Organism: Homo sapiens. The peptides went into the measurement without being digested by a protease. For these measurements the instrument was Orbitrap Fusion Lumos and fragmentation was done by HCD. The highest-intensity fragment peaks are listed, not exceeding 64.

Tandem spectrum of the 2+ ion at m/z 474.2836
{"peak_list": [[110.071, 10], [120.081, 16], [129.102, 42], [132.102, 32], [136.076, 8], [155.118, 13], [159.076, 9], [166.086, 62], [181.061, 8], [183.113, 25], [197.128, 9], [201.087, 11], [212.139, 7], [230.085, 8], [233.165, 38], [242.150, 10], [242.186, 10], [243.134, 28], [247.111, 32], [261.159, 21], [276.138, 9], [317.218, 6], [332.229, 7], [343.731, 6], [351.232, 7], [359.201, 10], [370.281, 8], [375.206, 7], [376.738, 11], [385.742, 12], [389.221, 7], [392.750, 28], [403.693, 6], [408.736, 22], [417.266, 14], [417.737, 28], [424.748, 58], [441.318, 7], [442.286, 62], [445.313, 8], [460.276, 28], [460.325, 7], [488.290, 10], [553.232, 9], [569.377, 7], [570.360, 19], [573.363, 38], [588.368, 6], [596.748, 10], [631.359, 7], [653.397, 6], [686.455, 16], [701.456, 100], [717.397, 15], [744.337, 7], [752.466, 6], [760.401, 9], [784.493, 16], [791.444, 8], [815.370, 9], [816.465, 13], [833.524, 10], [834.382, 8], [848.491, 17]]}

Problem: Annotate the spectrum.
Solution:
132.10	y1
183.11	b2-64
243.13	y2-18
247.11	b2
351.23	y6^2+
370.28	internal KIK
375.21	b3
389.22	internal M(ox)KI
392.75	y7-64^2+
408.74	b7^2+
424.75	y7^2+
441.32	internal KIKA
442.29	p-64^2+
460.28	y4
488.29	b4
573.36	y5
701.46	y6
752.47	b7-64
784.49	y7-64
816.47	b7
848.49	y7

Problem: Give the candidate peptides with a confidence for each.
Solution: VM(ox)KIKAEI (confident)